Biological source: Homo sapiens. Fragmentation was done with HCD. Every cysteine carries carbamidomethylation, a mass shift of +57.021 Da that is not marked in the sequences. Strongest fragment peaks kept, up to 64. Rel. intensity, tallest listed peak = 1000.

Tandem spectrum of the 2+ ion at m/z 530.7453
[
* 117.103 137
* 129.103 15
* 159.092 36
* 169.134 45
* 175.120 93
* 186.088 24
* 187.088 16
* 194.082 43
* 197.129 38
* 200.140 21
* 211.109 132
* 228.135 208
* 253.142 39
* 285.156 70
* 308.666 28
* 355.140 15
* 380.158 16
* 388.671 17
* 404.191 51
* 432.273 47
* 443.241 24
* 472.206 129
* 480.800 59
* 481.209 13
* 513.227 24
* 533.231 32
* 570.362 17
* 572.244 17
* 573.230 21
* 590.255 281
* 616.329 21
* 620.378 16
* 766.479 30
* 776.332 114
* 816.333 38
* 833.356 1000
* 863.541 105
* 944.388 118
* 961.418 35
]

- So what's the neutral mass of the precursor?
  That works out to 1059.476 Da: (m/z − 1.00728) × 2.

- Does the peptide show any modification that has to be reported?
  The answer is no.

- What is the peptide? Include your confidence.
  VQGWGENDR [high, 99%]

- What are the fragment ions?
  159.09 [W immonium], 175.12 [y(1)], 186.09 [int. QG], 200.14 [a(2)], 211.11 [b(2)-NH3], 228.14 [b(2)], 285.16 [b(3)], 380.16 [y(6)-NH3(2+)], 388.67 [y(6)(2+)], 404.19 [y(3)], 472.21 [y(8)-H2O(2+)], 481.21 [y(8)(2+)], 533.23 [y(4)], 572.24 [y(5)-H2O], 573.23 [y(5)-NH3], 590.26 [y(5)], 776.33 [y(6)], 816.33 [y(7)-NH3], 833.36 [y(7)], 944.39 [y(8)-NH3], 961.42 [y(8)]

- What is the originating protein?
  Serine/threonine-protein phosphatase PP1-alpha catalytic subunit (PPP1CA, P62136), residues 213 to 221; number of other genes with the same peptide: 1.

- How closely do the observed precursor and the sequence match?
  A theoretical m/z of 530.7440 puts the error at +2.5 ppm.

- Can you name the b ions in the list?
  b2 and b3.

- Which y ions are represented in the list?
  y1, y3, y4, y5, y6, y7 and y8.